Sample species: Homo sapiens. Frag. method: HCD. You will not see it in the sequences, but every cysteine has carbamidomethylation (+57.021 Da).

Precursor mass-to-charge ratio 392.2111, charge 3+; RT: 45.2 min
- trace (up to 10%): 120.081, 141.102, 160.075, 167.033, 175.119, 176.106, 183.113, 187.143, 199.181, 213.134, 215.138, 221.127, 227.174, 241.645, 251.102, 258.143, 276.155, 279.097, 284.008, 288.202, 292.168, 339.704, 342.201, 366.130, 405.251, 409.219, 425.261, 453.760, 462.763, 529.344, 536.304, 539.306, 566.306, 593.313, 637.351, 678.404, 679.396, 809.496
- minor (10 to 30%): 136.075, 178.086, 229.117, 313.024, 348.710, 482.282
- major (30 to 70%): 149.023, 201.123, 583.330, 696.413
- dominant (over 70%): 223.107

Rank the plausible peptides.
SYDILTGHIR
Confidence: 99%

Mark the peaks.
mz,ion
223.107,a2
583.330,y5
201.123,internal DI-CO
696.413,y6
482.282,y4
229.117,internal DI
136.075,imm(Y)
348.710,y6(2+)
251.102,b2
175.119,y1
292.168,y5(2+)
425.261,y3
366.130,b3
279.097,internal YD
462.763,y8(2+)
199.181,internal IL-CO
241.645,y4(2+)
288.202,y2
678.404,y6-H2O
342.201,internal DIL
215.138,internal LT
187.143,internal LT-CO
339.704,y6-H2O(2+)
405.251,y7(2+)
409.219,internal LTGH
566.306,y5-NH3
809.496,y7
227.174,internal IL
213.134,y3(2+)
453.760,y8-H2O(2+)

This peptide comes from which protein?
FERM domain-containing protein 3 (FRMD3, A2A2Y4), residues 511 to 520.

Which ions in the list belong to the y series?
y1, y2, y3, y4, y5, y6, y7 and y8.